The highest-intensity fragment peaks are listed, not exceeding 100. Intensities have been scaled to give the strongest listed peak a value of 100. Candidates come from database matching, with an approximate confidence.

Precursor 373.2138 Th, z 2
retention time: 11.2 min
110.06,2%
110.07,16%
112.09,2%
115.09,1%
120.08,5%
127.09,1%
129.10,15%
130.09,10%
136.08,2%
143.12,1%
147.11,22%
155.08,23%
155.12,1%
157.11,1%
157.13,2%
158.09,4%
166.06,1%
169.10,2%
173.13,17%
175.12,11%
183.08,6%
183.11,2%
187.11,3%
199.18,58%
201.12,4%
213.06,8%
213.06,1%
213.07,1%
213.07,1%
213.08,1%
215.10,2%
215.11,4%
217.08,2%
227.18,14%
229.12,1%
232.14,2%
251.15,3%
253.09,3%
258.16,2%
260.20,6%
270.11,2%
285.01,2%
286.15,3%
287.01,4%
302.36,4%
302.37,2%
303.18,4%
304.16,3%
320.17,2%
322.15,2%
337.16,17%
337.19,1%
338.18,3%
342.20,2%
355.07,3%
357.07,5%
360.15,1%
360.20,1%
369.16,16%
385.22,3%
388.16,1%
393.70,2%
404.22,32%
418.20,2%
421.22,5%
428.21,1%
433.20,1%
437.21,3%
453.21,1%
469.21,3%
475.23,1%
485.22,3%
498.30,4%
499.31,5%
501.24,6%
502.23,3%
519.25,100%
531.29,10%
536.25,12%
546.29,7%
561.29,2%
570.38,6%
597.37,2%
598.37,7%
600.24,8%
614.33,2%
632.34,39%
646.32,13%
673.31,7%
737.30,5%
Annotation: y_1 +R 175.12, y_2 +G 232.14, y_3 +A 303.18, y_4 +T 404.22, y_5 +D 519.25, y_6 +L 632.34, b_2 +IL 227.18, b_3 +D 342.20, y_1-H2O 157.11, y_1-NH3 158.09, y_2-NH3 215.11, y_3-NH3 286.15, y_5-H2O 501.24, y_5-NH3 502.23, y_6-H2O 614.33, a_2 199.18, internal LD-CO 201.12, internal DT 217.08, internal LD 229.12, immonium R-NH3 112.09
Possible sequences:
1. ILDTAGR 99%
Modifications: none
Cleavages seen: 6 of 6
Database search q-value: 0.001
Source protein: Signal recognition particle protein (ffh, A0AAP3HFS4)
Protein's organism: Legionella pneumophila
Cleavage: one end was not made by the enzyme
Order not shown by the fragments: none

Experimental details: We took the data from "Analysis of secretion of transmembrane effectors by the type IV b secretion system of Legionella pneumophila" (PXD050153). The sample was obtained from Legionella pneumophila. Digestion was done with trypsin. Fragmentation: HCD; instrument: Q Exactive.